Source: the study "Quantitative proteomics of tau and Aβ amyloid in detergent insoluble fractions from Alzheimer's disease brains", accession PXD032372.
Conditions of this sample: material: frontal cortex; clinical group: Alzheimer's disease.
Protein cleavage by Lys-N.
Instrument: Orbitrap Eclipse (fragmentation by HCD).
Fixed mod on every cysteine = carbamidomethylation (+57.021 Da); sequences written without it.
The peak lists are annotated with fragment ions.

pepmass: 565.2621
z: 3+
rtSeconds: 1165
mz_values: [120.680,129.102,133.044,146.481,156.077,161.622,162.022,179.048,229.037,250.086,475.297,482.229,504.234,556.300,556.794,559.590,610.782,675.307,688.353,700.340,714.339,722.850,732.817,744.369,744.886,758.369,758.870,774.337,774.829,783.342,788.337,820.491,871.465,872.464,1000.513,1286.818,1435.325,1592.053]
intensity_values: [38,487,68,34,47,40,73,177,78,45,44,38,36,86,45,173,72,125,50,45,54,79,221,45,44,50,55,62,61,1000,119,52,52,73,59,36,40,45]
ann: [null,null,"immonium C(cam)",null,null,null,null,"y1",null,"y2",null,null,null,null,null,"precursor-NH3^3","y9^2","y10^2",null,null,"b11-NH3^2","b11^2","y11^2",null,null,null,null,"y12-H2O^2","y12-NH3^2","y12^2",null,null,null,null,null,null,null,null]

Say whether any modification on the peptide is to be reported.
No modifications to list.

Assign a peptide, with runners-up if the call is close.
KTDEQRCRLQEAC, 99%

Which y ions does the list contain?
y1, y2, y9, y10, y11 and y12.